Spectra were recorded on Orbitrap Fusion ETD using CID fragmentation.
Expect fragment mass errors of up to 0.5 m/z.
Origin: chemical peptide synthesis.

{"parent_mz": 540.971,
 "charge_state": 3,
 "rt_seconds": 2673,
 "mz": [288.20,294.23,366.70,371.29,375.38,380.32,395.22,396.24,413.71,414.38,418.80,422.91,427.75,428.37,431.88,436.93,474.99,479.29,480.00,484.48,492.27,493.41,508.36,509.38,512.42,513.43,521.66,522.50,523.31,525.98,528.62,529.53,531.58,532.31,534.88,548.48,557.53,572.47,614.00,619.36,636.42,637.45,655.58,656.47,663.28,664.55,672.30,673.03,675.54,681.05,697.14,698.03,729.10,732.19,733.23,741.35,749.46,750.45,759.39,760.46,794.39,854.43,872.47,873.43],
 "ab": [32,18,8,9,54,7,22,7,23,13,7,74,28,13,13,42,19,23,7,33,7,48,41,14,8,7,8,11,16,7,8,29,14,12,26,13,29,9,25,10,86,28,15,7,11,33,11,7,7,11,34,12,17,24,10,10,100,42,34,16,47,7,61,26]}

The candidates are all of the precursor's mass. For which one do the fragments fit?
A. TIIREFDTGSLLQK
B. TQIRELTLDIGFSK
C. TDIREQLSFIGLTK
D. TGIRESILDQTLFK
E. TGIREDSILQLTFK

E. The number of matched b and y ions is 4 for A, 3 for B, 3 for C, 11 for D and 21 for E.

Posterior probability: 99%
Annotation: y6 749.46; y5 636.42; b8 872.47; y6^2 375.38; b9^2 493.41; y6+i 750.45; b8^2 436.93; y4 508.36; b7 759.39; b12^2 664.55; b9-H2O^2 484.48; b10^2 557.53; y5+i 637.45; b8+i 873.43; b11^2 614.00; y12^2 732.19; y3 395.22; y2 294.23; b13-H2O^2 729.10; b12-H2O^2 655.58; y4+i 509.38; y7^2 431.88; b10-H2O^2 548.48; b6 672.30; b7-H2O 741.35; y5-NH3 619.36; b7^2 380.32; b8-H2O 854.43; y11^2 675.54; y3+i 396.24